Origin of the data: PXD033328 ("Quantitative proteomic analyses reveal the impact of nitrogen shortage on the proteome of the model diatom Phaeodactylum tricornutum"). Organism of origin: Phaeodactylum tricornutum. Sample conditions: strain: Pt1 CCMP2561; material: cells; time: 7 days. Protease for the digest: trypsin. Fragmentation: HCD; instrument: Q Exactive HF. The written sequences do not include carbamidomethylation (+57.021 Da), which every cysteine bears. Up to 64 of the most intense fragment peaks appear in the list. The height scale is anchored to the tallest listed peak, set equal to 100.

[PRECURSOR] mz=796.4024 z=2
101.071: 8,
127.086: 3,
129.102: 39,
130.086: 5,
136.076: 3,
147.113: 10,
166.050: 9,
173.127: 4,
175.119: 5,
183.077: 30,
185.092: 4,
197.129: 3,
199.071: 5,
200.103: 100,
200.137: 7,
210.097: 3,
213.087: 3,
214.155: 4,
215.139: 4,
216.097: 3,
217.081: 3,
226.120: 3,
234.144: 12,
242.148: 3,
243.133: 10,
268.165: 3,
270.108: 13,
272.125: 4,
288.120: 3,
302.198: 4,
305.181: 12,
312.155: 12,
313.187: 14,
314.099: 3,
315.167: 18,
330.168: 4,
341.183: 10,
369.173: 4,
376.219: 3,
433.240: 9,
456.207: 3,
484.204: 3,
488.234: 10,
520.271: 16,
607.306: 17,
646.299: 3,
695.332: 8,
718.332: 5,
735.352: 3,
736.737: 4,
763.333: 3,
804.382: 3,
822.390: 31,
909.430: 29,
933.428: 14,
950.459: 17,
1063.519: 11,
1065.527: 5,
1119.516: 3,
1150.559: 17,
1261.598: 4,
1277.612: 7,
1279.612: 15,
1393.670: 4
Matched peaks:
Imm-Q: 101.071
y1-18: 129.102
y1-17: 130.086
y1: 147.113
b2-17: 183.077
internal ES-18: 199.071
b2: 200.103
internal QI-28: 214.155
internal IE-28: 215.139
internal QS: 216.097
internal ES: 217.081
y2: 234.144
internal QI: 242.148
internal IE: 243.133
y3: 305.181
internal IES-18: 312.155
b3: 313.187
internal IES: 330.168
y4: 376.219
y5: 433.240
y6: 520.271
y7: 607.306
y8-17: 718.332
y8: 735.352
y9-18: 804.382
y9: 822.390
y10-17: 933.428
y10: 950.459
y12: 1150.559
y13-18: 1261.598
y13: 1279.612
ID: AQIESLQSQSSGAASK
Match probability: 99%
Mods: none
Formula: C64H110N20O27
Intensity explained: 68%
Precursor neutral mass: 1590.790 Da
Stretches of unproven order: A1-Q2, S5-L6